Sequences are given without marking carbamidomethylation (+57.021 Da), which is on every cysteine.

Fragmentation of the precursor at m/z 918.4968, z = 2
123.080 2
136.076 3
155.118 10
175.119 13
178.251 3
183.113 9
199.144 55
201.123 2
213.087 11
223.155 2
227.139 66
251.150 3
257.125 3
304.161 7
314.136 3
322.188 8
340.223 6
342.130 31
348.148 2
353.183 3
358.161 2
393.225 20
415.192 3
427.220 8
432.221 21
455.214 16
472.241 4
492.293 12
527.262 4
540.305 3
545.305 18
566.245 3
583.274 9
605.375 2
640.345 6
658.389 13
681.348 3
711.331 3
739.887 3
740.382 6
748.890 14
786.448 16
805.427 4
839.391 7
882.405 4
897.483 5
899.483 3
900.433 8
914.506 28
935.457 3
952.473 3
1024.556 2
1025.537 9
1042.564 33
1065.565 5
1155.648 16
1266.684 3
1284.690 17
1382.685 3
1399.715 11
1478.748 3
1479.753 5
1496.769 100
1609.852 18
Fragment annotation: 175.119 (y1), 304.161 (y2), 432.221 (y3), 545.305 (y4), 658.389 (y5), 786.448 (y6), 914.506 (y7), 1042.564 (y8), 1155.648 (y9), 1284.690 (y10), 1399.715 (y11), 1496.769 (y12), 748.890 (y12(2+)), 1609.852 (y13), 805.427 (y13(2+)), 227.139 (b2), 340.223 (b3), 681.348 (b6), 415.192 (y3-NH3), 897.483 (y7-NH3), 1024.556 (y8-H2O), 1025.537 (y8-NH3), 1266.684 (y10-H2O), 1382.685 (y11-NH3), 1478.748 (y12-H2O), 1479.753 (y12-NH3), 739.887 (y12-H2O(2+)), 740.382 (y12-NH3(2+)), 199.144 (a2), 213.087 (internal PD), 257.125 (internal QQ), 342.130 (internal PDE), 358.161 (internal DEL), 455.214 (internal LPDE), 583.274 (internal PDELQ), 711.331 (internal PDELQQ)
Plausible peptides:
#1 (+26.02)-TVLPDELQQQLIQER, probability 0.75

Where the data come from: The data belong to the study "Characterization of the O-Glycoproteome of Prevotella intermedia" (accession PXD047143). The origin of the sample is Prevotella intermedia ATCC 25611 = DSM 20706. Sample conditions: strain: ATCC 25611. Peptides were produced with trypsin as the protease. Mass spectrometer used: Orbitrap Fusion Lumos.